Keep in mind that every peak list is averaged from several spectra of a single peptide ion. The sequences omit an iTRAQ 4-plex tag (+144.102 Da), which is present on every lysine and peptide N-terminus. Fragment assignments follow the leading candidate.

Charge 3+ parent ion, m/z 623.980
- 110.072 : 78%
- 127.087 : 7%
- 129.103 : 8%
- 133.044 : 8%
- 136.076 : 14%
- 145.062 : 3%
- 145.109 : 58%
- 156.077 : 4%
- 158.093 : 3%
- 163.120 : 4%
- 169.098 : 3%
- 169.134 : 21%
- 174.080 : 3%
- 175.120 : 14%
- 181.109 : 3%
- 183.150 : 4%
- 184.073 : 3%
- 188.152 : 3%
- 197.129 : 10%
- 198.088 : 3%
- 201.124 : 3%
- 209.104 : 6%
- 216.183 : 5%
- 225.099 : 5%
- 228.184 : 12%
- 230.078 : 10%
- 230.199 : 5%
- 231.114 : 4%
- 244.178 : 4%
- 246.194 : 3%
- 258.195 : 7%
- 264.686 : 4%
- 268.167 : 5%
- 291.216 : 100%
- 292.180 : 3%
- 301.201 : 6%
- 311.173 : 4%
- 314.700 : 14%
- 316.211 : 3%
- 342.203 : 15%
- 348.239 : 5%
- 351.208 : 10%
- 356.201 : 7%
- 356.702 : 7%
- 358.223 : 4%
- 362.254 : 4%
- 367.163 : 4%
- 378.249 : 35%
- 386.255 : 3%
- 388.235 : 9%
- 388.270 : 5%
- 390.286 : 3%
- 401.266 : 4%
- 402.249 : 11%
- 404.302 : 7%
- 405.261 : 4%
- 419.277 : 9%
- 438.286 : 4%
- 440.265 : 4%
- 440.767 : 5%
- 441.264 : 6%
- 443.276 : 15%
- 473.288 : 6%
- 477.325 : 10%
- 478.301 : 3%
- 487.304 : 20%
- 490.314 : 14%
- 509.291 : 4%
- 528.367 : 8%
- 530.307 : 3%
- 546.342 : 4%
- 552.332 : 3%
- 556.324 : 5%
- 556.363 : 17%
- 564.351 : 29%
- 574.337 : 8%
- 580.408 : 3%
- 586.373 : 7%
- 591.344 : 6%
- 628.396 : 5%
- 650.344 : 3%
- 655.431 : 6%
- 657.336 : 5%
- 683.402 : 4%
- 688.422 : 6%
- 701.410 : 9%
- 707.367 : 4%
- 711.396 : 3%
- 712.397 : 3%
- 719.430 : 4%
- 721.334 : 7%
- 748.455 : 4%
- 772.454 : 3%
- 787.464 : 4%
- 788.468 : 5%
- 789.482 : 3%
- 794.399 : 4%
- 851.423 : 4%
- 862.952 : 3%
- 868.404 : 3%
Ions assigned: 110.07 imm H; 145.11 cleaved tag; 216.18 a1; 244.18 b1; 291.22 y1; 342.20 y5-H2O++; 351.21 y5++; 358.22 b2; 378.25 y2; 441.26 b3-CH4SO; 546.34 y4-H2O; 564.35 y4; 657.34 b5-CH4SO; 683.40 y5-H2O; 701.41 y5; 721.33 b5; 772.45 y6; 868.40 b6
Assignment: VNM[Oxidation]SEFTEAHSVSK
Confidence: firm, 99%
Next best: nothing close
PTMs: oxidation on M3
Monoisotopic mass: 1868.9182 Da
Order not shown by the fragments: M3-E5, T7-E8, S11-V12

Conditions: The sample was prepared from Plasmodium falciparum. The fragments were produced by HCD.